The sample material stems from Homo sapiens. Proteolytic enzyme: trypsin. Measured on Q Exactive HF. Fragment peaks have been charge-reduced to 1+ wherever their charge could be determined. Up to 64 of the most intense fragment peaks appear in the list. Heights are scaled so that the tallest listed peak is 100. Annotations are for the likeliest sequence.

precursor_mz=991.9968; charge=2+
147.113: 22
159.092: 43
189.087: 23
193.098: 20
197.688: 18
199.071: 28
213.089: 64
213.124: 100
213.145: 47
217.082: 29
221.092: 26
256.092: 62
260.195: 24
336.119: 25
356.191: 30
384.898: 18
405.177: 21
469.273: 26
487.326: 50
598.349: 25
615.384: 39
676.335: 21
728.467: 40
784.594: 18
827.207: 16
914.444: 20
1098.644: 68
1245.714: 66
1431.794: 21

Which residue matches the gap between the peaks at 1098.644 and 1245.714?
The gap comes to 147.070. The residue that fits is phenylalanine (F), residue mass 147.068.

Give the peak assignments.
147.11 y1 | 260.20 y2 | 487.33 y4 | 615.38 y5 | 728.47 y6 | 1098.64 y9 | 1245.71 y10 | 1431.79 y11 | 217.08 b2 | 598.35 y5-NH3 | 199.07 b2-H2O | 256.09 b3-H2O | 189.09 a2 | 193.10 GY-CO internal | 221.09 GY internal | 336.12 GYD internal | 356.19 LQN internal | 405.18 FEQ internal | 159.09 imm(W)

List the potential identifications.
DTGYDWFEQLLQNLLK (almost certain)

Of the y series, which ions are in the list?
y1, y2, y4, y5, y6, y9, y10 and y11.